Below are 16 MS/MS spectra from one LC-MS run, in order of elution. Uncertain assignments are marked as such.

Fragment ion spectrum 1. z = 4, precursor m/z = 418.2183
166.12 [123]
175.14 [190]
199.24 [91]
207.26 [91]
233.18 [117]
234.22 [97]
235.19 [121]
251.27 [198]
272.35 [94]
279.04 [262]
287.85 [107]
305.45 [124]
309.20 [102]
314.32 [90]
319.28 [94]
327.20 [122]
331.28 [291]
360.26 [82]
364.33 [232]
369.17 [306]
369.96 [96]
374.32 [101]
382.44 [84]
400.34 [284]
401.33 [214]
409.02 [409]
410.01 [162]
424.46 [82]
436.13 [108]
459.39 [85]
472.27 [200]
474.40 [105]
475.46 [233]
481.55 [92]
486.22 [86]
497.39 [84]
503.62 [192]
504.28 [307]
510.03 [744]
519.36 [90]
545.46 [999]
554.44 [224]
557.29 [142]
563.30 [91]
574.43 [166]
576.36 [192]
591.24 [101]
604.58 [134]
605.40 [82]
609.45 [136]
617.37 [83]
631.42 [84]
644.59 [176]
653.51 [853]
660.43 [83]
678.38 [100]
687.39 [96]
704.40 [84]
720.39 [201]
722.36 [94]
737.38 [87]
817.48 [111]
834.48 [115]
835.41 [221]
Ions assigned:
y1+: 175.14
y2+: 331.28
y5+: 574.43
y6+: 737.38
y6++: 369.17
y7+: 834.48
y8++: 475.46
y10++: 554.44
y12++: 653.51
b3+: 364.33
b8+: 835.41
y10-H2O++: 545.46
a2+: 199.24
b7+ or y6-NH3+: 720.39
Top hit: LIHPTTGDPYAGDRR at M+1
Est. probability: 99%
Bonds covered: 8 of 14; Precursor neutral mass: 1668.844 Da (M+1 peak); Stretches of unproven order: L1-H3, P4-T5, T6-G7, A11-D13

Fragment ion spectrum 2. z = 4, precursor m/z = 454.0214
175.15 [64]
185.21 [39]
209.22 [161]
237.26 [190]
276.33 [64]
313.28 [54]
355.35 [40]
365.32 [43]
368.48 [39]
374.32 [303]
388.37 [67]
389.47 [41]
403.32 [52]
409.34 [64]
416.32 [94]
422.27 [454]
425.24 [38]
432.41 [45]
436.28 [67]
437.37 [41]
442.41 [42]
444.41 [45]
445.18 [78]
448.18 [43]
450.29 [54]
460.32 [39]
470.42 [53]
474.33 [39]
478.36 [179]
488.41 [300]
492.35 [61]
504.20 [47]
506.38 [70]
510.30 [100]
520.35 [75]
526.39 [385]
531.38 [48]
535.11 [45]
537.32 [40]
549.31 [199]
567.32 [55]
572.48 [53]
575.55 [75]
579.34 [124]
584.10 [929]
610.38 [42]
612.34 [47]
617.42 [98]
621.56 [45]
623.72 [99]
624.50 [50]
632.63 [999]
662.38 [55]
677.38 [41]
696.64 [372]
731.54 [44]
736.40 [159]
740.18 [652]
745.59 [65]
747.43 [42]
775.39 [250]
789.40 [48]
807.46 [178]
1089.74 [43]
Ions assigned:
y1+: 175.15
y5+: 572.48
y10++: 584.10
y11++: 632.63
y11+++: 422.27
y13++: 696.64
y14++: 740.18
y15+++: 526.39
b2+: 237.26
b5+: 478.36
b6+: 549.31
y11-H2O++: 623.72
b4-H2O+: 403.32
b5-H2O+: 460.32
b6-H2O+: 531.38
a2+: 209.22
Top hit: HVPSGAPPLRVEGLVKR at M+1
Est. probability: 99%
Bonds covered: 8 of 16; Precursor neutral mass: 1812.056 Da (M+1 peak); Stretches of unproven order: H1-V2, P8-E12, G13-K16

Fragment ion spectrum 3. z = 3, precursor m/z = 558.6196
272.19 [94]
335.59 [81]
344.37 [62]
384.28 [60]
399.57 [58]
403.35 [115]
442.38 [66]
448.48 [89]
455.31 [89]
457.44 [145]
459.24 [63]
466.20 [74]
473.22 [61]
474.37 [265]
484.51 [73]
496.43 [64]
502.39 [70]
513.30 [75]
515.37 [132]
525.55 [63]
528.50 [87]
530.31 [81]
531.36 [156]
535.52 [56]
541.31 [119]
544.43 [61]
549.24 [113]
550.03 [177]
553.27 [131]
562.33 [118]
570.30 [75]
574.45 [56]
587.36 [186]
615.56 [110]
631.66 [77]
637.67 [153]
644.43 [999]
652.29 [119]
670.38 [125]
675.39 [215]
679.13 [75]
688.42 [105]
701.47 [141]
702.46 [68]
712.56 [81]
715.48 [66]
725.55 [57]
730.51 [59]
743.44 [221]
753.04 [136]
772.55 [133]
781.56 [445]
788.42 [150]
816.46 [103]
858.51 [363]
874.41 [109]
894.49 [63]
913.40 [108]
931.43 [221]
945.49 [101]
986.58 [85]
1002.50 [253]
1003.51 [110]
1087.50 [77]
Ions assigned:
y3+: 403.35
y4+: 474.37
y6+: 644.43
y7+: 743.44
y8+: 858.51
y9+: 986.58
b5+: 473.22
b6+: 530.31
b8+: 688.42
b9+: 816.46
b10+: 931.43
b10++: 466.20
y7-H2O+: 725.55
b4-H2O+: 384.28
b5-H2O+: 455.31
b8-H2O+: 670.38
b10-H2O+: 913.40
b10-H2O++: 457.44
y5+ or b7+: 587.36
Top hit: (cam)-VGTSAGGTQDVGLAVER
Est. probability: 65%
Not ruled out: none of these (confidence 35%)
Precursor neutral mass: 1672.837 Da

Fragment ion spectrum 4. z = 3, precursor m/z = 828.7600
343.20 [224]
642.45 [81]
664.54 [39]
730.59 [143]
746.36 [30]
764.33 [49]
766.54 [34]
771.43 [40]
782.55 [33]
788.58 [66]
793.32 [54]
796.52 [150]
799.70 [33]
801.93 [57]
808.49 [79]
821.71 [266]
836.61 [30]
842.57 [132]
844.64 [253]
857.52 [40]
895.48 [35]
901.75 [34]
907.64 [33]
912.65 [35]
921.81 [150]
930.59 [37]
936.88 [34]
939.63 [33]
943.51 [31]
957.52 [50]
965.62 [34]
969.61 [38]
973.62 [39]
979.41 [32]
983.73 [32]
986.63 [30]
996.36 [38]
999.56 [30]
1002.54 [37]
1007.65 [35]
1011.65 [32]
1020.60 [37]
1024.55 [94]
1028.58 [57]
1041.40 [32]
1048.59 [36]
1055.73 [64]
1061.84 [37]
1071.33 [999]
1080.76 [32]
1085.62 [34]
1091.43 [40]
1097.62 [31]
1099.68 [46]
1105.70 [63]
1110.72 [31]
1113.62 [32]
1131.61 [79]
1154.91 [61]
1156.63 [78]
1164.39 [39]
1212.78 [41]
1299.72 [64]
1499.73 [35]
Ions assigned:
y6+: 642.45
y7+: 771.43
y8+: 842.57
y9+: 957.52
y10+: 1028.58
y11+: 1099.68
y12+: 1156.63
y14++: 730.59
y16++: 844.64
y21++: 1071.33
b3+: 343.20
b8+: 796.52
b9+: 895.48
b10+: 1024.55
b16++: 821.71
b18++: 921.81
b20++: 1020.60
b22++: 1105.70
y9-H2O+: 939.63
Top hit: RADPAVADVEFRGAADAEPTAVVR at M+1
Est. probability: 99%
Bonds covered: 13 of 23; Precursor neutral mass: 2483.258 Da (M+1 peak); Stretches of unproven order: R1-D3, P4-D8, F11-R12, P19-T20, A21-V22, V23-R24

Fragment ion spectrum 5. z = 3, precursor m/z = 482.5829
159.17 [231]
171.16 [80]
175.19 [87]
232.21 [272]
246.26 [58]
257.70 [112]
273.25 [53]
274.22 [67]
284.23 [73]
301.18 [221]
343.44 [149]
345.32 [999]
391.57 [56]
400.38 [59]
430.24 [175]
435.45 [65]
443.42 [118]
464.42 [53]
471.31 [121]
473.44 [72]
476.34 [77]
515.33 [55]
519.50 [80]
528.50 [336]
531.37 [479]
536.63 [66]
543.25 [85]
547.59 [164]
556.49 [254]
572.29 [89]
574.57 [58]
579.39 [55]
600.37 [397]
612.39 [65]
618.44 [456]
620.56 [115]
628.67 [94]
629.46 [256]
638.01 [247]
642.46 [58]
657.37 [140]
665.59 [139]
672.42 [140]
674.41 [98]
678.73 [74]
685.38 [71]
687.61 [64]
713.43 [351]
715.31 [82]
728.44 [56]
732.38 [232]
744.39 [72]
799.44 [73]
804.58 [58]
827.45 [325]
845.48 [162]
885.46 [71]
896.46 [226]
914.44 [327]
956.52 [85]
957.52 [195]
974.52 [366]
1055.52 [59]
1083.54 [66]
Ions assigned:
y1+: 175.19
y2+: 232.21
y3+: 345.32
y4+: 531.37
y5+: 618.44
y6+: 732.38
y7+: 845.48
y8+: 974.52
y10++: 638.01
y11++: 687.61
b2+: 171.16
b4+: 471.31
b5+: 600.37
b6+: 713.43
b7+: 827.45
b8+: 914.44
y8-H2O+: 956.52
y8-NH3+: 957.52
b8-H2O+: 896.46
b9-NH3+: 1083.54
p-H2O+++: 476.34
imm(W): 159.17
Top hit: AVHYELNSWLGR at M+1
Est. probability: 99%
Bonds covered: 10 of 11; Precursor neutral mass: 1444.727 Da (M+1 peak); Stretches of unproven order: H3-Y4

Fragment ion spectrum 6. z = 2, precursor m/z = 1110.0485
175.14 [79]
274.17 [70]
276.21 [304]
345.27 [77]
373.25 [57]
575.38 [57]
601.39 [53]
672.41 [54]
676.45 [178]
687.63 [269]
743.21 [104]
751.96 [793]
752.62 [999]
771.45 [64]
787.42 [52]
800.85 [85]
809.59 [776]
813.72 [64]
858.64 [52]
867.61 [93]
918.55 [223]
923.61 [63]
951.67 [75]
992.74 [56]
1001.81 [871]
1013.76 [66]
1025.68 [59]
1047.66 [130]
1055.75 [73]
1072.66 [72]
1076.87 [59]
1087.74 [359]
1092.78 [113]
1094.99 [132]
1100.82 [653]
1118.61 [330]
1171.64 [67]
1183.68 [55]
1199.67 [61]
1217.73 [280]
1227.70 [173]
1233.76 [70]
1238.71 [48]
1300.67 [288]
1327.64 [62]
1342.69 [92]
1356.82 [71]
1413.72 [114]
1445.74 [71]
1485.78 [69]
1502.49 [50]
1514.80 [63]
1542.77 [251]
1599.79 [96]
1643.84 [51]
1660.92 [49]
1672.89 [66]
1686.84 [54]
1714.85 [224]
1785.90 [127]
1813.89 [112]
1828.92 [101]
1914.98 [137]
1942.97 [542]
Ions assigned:
y1+: 175.14
y2+: 276.21
y5+: 575.38
y6+: 676.45
y8+: 918.55
y9+: 1047.66
y10+: 1118.61
y11+: 1217.73
y12++: 687.63
y13++: 751.96
y14++: 809.59
y16++: 923.61
y18++: 1001.81
b3+: 274.17
b4+: 373.25
b6+: 601.39
b11+: 1171.64
b12+: 1300.67
b13+: 1413.72
b14+: 1542.77
b15+: 1643.84
b16+: 1714.85
b17+: 1813.89
b18+: 1942.97
y7-H2O+: 787.42
y11-H2O+: 1199.67
y12-NH3+: 1356.82
y13-NH3+: 1485.78
y13-H2O++: 743.21
y14-H2O+: 1599.79
y16-NH3+: 1828.92
y18-H2O++: 992.74
a4+: 345.27
a10+: 1072.66
a14+: 1514.80
a16+: 1686.84
a17+: 1785.90
a18+: 1914.98
p-H2O++: 1100.82
Top hit: SEGVLDDERVAEIETAVETR at M+1
Est. probability: 99%
Bonds covered: 17 of 19; Precursor neutral mass: 2218.082 Da (M+1 peak); Stretches of unproven order: S1-E2, L5-D6

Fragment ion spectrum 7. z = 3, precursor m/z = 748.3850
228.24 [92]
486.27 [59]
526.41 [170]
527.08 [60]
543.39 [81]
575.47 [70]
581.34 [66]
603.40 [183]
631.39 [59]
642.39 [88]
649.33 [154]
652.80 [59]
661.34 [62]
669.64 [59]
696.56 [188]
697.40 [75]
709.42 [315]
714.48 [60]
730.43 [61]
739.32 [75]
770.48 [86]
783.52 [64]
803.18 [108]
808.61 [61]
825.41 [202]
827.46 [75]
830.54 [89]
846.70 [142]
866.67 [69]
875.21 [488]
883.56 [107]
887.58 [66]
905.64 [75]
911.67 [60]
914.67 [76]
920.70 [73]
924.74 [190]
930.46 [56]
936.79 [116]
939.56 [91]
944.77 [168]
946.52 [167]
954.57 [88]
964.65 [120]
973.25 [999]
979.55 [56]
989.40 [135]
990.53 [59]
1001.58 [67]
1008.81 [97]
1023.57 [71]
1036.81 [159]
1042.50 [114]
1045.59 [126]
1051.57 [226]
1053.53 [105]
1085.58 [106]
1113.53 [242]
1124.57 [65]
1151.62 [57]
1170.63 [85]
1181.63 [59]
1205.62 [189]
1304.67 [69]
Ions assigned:
y9++: 575.47
y11++: 661.34
y14++: 803.18
y15++: 846.70
y16++: 875.21
y17++: 924.74
y18++: 973.25
y18+++: 649.33
y19++: 1008.81
b3+: 228.24
b12+: 979.55
y8-NH3+: 946.52
y11-NH3+: 1304.67
Top hit: GLGAPVGSIVAGDE(cam)AFVEDARR
Est. probability: 25%
Not ruled out: GLGAPVGSIVAGDEAFVED(cam)ARR (confidence 15%); GLGAPVGSIVAGD(cam)EAFVEDARR (confidence 15%); GLGAPVGSIVAGDEAFVE(cam)DARR (confidence 15%); none of these (confidence 30%)
Precursor neutral mass: 2242.133 Da

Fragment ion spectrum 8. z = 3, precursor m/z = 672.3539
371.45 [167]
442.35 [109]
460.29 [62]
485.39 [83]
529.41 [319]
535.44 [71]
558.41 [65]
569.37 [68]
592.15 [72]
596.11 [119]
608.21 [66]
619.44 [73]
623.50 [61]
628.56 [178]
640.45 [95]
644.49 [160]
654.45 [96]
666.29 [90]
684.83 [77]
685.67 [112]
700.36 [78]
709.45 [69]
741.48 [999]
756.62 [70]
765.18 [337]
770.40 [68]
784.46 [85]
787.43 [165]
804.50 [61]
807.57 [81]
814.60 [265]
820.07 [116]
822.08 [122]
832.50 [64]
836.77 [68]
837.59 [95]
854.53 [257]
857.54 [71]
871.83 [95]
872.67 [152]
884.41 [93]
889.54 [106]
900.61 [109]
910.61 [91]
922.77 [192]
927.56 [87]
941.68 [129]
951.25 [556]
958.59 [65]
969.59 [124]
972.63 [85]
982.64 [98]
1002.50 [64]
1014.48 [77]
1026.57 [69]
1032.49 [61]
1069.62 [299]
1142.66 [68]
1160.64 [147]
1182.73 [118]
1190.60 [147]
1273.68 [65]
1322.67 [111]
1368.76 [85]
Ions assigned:
y4+: 442.35
y5+: 529.41
y6+: 644.49
y7+: 741.48
y7++: 371.45
y8+: 854.53
y9+: 982.64
y10+: 1069.62
y10++: 535.44
y11+: 1182.73
y11++: 592.15
y12+: 1368.76
y12++: 684.83
y13++: 765.18
y14++: 814.60
y16++: 922.77
y17++: 951.25
b7+: 832.50
b9+: 1032.49
b10+: 1160.64
b11+: 1273.68
y8-NH3+: 837.59
b8-H2O+: 927.56
b9-H2O+: 1014.48
b10-H2O+: 1142.66
a7+: 804.50
b11-H2O++ or y17-H2O+++: 628.56
p-H2O+++: 666.29
Top hit: LGTDVC(cam)WLSKLPDSPLGR at M+1
Est. probability: 99%
Bonds covered: 13 of 17; Precursor neutral mass: 2014.040 Da (M+1 peak); Stretches of unproven order: T3-D4, P15-R18

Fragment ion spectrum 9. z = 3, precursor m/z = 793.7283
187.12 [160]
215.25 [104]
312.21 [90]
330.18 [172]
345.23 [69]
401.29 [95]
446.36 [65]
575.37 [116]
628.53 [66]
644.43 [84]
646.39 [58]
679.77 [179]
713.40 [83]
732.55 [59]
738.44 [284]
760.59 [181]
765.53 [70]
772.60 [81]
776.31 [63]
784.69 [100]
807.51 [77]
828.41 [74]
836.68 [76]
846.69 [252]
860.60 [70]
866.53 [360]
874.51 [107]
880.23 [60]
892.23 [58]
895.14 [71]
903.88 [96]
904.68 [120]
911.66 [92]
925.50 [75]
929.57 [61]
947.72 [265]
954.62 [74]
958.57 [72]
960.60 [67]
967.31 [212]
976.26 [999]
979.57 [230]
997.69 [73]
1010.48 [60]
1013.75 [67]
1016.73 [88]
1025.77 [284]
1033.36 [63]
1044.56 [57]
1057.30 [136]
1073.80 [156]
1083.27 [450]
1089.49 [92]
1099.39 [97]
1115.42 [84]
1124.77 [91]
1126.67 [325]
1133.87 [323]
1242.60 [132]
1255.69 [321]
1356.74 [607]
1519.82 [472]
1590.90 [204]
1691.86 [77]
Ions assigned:
y4+: 575.37
y5+: 738.44
y6+: 866.53
y7+: 979.57
y8+: 1126.67
y9+: 1255.69
y9++: 628.53
y10+: 1356.74
y11+: 1519.82
y11++: 760.59
y12+: 1590.90
y13+: 1691.86
y13++: 846.69
y14++: 903.88
y15++: 947.72
y16++: 976.26
y17++: 1025.77
y18++: 1083.27
y19++: 1133.87
b2+: 215.25
b3+: 330.18
b9+: 860.60
y14-H2O++: 895.14
y17-H2O++: 1016.73
y19-H2O++: 1124.77
b3-H2O+: 312.21
a2+: 187.12
a4+: 401.29
Top hit: ITDVGSDTAYTEFIKYE(cam)LTR
Est. probability: 45%
Not ruled out: none of these (confidence 55%)
Precursor neutral mass: 2378.163 Da

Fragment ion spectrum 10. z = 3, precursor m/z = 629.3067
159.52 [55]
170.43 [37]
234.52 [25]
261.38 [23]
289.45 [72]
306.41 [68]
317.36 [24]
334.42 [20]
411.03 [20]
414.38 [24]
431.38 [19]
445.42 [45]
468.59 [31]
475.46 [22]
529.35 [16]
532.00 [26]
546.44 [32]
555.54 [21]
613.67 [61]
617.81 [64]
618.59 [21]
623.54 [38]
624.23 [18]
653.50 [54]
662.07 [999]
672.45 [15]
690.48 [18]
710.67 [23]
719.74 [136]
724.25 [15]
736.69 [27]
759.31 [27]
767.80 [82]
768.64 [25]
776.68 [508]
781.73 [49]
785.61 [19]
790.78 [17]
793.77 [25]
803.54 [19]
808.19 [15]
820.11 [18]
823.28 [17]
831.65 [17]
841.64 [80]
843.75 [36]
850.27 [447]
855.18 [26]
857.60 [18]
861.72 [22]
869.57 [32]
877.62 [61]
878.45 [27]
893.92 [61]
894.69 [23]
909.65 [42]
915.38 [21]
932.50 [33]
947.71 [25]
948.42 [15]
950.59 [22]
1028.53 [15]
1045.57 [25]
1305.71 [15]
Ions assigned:
y3+: 445.42
y7++: 475.46
y8++: 532.00
y9++: 613.67
y10++: 662.07
y11++: 719.74
y12++: 776.68
y13++: 850.27
y7-NH3+: 932.50
y8-NH3+: 1045.57
y12-H2O++ or y12-NH3++: 767.80
Top hit: WFNDPYIELFDRNR at M+1
Est. probability: 99%
Bonds covered: 8 of 13; Precursor neutral mass: 1884.898 Da (M+1 peak); Stretches of unproven order: E8-D11, R12-R14

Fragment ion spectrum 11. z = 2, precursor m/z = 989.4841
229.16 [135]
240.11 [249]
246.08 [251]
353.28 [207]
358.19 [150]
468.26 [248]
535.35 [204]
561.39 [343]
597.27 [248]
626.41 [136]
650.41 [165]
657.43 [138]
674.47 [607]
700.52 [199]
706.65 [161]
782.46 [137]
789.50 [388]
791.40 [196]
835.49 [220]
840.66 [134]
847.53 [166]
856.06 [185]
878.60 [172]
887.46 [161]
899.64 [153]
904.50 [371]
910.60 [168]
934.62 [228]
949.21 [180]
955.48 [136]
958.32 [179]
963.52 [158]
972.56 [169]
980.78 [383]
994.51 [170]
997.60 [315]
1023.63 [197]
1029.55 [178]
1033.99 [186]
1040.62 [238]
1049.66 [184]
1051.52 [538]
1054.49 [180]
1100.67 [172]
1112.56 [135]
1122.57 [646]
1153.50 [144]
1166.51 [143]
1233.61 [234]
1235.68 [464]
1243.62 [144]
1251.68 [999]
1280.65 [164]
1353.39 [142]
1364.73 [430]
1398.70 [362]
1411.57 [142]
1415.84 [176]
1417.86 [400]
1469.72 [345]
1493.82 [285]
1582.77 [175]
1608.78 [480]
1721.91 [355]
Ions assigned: nothing assigned
Top hit: unassigned
Precursor neutral mass: 1976.954 Da

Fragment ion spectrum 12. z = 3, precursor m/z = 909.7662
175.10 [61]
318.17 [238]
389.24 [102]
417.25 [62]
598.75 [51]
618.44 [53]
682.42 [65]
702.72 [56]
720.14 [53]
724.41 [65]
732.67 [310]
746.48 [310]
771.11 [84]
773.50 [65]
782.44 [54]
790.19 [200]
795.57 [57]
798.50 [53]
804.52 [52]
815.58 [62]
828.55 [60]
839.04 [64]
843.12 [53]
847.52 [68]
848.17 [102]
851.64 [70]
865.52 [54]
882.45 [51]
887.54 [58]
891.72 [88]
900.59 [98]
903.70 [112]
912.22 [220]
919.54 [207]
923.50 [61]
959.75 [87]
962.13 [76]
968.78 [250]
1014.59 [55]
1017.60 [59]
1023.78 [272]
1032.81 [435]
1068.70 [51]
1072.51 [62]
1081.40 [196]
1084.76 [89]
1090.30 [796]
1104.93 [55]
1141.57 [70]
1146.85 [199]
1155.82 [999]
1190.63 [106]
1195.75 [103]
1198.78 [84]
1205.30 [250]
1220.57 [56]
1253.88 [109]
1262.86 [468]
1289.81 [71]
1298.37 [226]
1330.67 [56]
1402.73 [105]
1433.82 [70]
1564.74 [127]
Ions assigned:
y6+: 746.48
y12++: 732.67
y13++: 790.19
y14++: 847.52
y15++: 912.22
y16++: 968.78
y17++: 1032.81
y18++: 1090.30
y19++: 1155.82
y19+++: 771.11
y20++: 1205.30
y21++: 1262.86
y22++: 1298.37
b3+: 318.17
b4+: 417.25
y8-H2O+: 900.59
y9-NH3+: 1014.59
y16-H2O++: 959.75
y17-H2O++: 1023.78
y21-H2O++: 1253.88
a2+: 175.10
a4+: 389.24
y18-H2O++ or y18-NH3++: 1081.40
y19-H2O++ or y19-NH3++: 1146.85
Top hit: MADVMDQIEDDLRYIGDSRDQLK at M+1
Est. probability: 99%
Bonds covered: 12 of 22; Precursor neutral mass: 2726.277 Da (M+1 peak); Stretches of unproven order: L12-D17, S18-K23

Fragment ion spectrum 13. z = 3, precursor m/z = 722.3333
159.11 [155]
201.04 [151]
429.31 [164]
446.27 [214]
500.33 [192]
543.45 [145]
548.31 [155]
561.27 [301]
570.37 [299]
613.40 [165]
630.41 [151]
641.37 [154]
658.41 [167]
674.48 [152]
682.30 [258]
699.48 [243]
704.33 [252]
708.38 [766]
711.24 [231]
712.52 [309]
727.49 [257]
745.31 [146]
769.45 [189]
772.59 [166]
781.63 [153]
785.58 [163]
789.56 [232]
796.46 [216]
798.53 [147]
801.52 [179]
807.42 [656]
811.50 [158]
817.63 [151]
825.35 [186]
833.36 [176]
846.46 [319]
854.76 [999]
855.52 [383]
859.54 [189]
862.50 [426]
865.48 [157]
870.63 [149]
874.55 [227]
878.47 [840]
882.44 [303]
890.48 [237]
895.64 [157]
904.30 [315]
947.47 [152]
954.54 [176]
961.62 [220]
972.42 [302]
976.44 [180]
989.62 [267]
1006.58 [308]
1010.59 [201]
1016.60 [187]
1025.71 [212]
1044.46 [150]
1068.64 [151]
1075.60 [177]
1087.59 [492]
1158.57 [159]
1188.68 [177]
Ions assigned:
y4+: 446.27
y5+: 561.27
y6+: 708.38
y7+: 807.42
y8+: 878.47
y9+: 1006.58
y14++: 833.36
b2+: 201.04
b4+: 429.31
b5+: 500.33
b6+: 613.40
b9+: 972.42
b10+: 1158.57
b16++: 895.64
b8-H2O+: 825.35
imm(W): 159.11
Top hit: AELDALDDEWQAVFDAAER at M+1
Est. probability: 99%
Bonds covered: 12 of 18; Precursor neutral mass: 2163.978 Da (M+1 peak); Stretches of unproven order: A1-E2, L3-D4, D7-E9, A17-R19

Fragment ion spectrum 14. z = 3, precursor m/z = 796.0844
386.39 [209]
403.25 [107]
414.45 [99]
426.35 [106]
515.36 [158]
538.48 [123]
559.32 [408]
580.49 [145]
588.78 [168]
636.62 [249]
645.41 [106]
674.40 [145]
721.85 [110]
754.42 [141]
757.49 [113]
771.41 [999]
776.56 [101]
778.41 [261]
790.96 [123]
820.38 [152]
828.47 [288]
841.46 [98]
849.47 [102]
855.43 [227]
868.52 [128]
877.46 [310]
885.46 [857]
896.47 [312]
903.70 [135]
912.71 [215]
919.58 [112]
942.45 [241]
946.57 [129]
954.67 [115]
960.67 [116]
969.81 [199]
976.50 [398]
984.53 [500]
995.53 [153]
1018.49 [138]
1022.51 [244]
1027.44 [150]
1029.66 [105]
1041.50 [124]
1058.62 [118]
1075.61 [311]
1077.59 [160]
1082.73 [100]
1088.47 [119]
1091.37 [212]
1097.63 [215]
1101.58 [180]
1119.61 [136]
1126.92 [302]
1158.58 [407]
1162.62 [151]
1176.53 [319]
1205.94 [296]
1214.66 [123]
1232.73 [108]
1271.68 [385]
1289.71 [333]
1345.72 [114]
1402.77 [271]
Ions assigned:
y3+: 403.25
y5+: 559.32
y6+: 674.40
y7+: 771.41
y7++: 386.39
y8+: 885.46
y9+: 984.53
y10+: 1097.63
b6+: 778.41
b7+: 877.46
b8+: 976.50
b9+: 1075.61
b9++: 538.48
b10+: 1176.53
b10++: 588.78
b11+: 1289.71
b11++: 645.41
b12+: 1402.77
y7-NH3+: 754.42
b10-H2O+: 1158.58
b11-H2O+: 1271.68
a7+: 849.47
Top hit: GYDFTH(cam)VVVTLLVNPDGVVER
Est. probability: 40%
Not ruled out: GYD(cam)FTHVVVTLLVNPDGVVER (confidence 20%); (cam)-GYDFTHVVVTLLVNPDGVVER (confidence 15%); none of these (confidence 25%)
Precursor neutral mass: 2385.231 Da

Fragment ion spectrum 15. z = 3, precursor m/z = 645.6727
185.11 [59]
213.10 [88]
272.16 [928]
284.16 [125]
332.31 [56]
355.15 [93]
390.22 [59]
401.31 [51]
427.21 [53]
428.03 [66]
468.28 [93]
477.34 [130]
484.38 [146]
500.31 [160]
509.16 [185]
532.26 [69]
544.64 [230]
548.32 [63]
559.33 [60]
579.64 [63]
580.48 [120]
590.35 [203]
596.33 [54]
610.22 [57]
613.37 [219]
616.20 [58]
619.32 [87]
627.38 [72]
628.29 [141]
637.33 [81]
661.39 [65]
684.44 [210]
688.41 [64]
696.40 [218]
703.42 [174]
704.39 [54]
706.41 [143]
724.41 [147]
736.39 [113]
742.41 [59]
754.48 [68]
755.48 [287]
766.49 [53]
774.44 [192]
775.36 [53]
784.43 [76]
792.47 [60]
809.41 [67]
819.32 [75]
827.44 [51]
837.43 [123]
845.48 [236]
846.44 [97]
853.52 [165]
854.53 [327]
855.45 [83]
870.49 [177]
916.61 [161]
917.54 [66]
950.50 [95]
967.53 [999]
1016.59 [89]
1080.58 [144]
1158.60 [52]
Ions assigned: nothing assigned
Top hit: unknown
Precursor neutral mass: 1933.996 Da

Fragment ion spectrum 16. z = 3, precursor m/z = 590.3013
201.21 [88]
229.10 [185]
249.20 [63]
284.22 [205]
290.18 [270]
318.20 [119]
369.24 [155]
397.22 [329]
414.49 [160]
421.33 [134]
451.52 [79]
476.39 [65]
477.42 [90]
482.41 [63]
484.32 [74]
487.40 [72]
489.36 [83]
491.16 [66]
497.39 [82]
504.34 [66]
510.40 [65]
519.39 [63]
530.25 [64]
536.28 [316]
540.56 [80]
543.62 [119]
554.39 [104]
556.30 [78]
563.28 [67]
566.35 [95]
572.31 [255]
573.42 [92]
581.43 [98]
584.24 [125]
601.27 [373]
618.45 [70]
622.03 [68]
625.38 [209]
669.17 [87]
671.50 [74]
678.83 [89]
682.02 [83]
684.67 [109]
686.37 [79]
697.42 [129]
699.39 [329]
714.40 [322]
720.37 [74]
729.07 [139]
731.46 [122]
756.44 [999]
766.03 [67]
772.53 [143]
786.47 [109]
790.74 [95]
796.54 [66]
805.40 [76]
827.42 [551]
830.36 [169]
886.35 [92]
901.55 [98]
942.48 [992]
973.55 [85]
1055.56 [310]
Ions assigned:
y3+: 421.33
y4+: 536.28
y5+: 699.39
y6+: 756.44
y7+: 827.42
y9+: 1055.56
b2+: 318.20
b4+: 530.25
b5+: 601.27
b6+: 714.40
b3-H2O+: 397.22
a2+: 290.18
a6+: 686.37
b7++ or y7++: 414.49
y8+ or b8+: 942.48
Top hit: (cam)-FLPDAILDAGYDFVR
Est. probability: 65%
Not ruled out: FLPD(cam)AILDAGYDFVR (confidence 5%); none of these (confidence 30%)
Precursor neutral mass: 1767.882 Da

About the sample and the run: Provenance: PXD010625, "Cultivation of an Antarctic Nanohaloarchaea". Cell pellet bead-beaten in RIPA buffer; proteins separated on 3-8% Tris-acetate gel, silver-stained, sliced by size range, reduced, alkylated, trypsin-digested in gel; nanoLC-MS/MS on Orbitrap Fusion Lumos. Experimental condition: run type: fraction series; organism: Candidatus Nanohaloarchaeum antarcticus with Halorubrum lacusprofundi (enrichment co-culture); material: cells (whole cell protein extract); extract: SDS-PAGE gel slice, in-gel trypsin digest; fraction: gel slice below 52 kDa. Protein digestion was performed with trypsin. Instrument of acquisition: Orbitrap Fusion Lumos. Fragment masses are of low resolution, good to about 0.5 m/z.